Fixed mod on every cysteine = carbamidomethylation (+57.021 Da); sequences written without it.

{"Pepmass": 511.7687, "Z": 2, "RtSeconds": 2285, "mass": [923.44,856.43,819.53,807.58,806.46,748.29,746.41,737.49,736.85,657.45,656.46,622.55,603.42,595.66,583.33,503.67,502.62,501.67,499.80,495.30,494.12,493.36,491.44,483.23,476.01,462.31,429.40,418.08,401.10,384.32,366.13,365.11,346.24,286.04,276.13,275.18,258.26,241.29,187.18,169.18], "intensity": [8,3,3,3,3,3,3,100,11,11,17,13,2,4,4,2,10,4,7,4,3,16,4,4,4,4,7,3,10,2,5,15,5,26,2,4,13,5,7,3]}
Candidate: VWDLYAAGK
Est. probability: 0.99
Modified residues: none | Mass error: -0.4 ppm | Explained intensity: 58% | Bonds covered: 6 of 8 | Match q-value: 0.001 | Residues the ladder does not order: L4-Y5, G8-K9
Identified fragments: 187.18 is y2-NH3, 258.26 is a2, 275.18 is y3, 286.04 is b2, 346.24 is y4, 401.10 is b3, 462.31 is y8++, 502.62 is precursor-H2O++, 622.55 is y6, 737.49 is y7, 748.29 is b6, 819.53 is b7, 923.44 is y8

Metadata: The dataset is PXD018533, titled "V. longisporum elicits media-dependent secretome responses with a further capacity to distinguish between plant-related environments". Species of origin: Verticillium longisporum. The study compares the secreted proteins (exoproteome) of the vascular plant pathogen Verticillium longisporum grown in different media, including non-plant media, pectin-rich simulated xylem medium and xylem sap extracted from Brassica napus. Pre-grown mycelium was shifted into each medium for four days, and supernatant proteins were analysed by gel-based label-free LC-MS/MS. The sample: strain: Vl43; material: culture supernatant (exoproteome); medium: simulated xylem medium; time: 4 days in test medium after 4 days pre-culture. Protease: trypsin. The spectra come from LTQ Orbitrap Velos, and fragmentation was by CID. The fragment scans are low resolution (about ±0.5 m/z).